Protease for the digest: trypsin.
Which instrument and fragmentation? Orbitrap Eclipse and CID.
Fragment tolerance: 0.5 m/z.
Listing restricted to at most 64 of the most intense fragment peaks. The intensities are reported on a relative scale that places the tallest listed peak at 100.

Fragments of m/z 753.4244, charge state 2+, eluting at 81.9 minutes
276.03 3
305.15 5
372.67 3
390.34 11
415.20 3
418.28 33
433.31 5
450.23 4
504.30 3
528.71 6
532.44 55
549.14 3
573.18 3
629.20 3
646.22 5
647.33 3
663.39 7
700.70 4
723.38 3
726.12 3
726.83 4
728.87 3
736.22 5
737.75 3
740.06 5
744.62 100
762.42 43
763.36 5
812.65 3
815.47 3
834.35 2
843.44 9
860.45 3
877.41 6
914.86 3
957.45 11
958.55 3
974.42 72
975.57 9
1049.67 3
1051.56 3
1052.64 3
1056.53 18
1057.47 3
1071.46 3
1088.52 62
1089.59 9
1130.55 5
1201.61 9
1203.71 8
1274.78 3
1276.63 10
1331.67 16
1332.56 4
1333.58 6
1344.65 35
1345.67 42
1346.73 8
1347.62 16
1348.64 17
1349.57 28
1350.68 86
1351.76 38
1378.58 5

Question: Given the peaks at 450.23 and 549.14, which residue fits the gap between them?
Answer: The step is 98.91; valine (V) has residue mass 99.07 and matches it.

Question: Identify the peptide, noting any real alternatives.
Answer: (+304.21)-LNPDVNVFQR (confidence 0.99)

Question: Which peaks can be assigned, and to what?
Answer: 390.34 [a1] | 418.28 [b1] | 433.31 [y3-NH3] | 450.23 [y3] | 504.30 [a2] | 532.44 [b2] | 549.14 [y4] | 629.20 [b3] | 646.22 [y5-NH3] | 663.39 [y5] | 744.62 [parent-H2O(2+)] | 762.42 [y6] | 763.36 [y6 isotope] | 815.47 [a5] | 843.44 [b5] | 860.45 [y7-NH3] | 877.41 [y7] | 957.45 [b6] | 958.55 [b6 isotope] | 974.42 [y8] | 975.57 [y8 isotope] | 1056.53 [b7] | 1057.47 [b7 isotope] | 1071.46 [y9-NH3] | 1088.52 [y9] | 1089.59 [y9 isotope] | 1203.71 [b8] | 1331.67 [b9] | 1332.56 [b9 isotope]

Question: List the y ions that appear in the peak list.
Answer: y3, y4, y5, y6, y7, y8 and y9.

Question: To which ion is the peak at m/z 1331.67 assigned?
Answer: The ion b9 accounts for m/z 1331.67: the first 9 residues (LNPDVNVFQ), charge 1+.